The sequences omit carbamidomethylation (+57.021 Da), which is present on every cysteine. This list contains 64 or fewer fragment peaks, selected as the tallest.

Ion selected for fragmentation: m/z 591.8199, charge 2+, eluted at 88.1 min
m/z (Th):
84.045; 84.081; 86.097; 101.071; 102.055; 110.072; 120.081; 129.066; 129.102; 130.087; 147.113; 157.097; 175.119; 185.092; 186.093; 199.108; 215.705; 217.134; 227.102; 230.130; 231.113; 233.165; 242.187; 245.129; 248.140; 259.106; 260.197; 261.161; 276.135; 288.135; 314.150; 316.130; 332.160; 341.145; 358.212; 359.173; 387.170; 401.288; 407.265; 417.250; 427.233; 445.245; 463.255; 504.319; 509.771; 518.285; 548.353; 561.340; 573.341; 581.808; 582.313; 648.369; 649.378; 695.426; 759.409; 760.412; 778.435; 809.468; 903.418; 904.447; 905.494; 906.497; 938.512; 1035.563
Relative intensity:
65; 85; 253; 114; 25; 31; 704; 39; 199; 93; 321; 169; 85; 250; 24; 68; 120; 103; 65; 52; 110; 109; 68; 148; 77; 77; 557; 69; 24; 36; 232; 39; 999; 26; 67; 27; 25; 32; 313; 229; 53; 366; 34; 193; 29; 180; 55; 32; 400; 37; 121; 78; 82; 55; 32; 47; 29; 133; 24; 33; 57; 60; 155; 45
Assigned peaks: y1+ (175.119), y3+ (401.288), y4+ (548.353), y5+ (695.426), y6+ (809.468), y7+ (938.512), y8+ (1035.563), y8++ (518.285), b2+ (245.129), y8-NH3++ (509.771), a2+ (217.134), PEN internal (341.145), imm E-H2O (84.045), imm L/I (86.097), imm E (102.055), imm F (120.081)
Leading candidate: FPENFFLLR
Estimated confidence: 99%
Elemental formula: C59H83N13O13; Matched intensity: 25%; Cleavages seen: 7 of 8; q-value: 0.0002; Precursor neutral mass: 1181.625 Da

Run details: Proteins were proteolysed with trypsin. Measured on Q Exactive HF-X (HCD).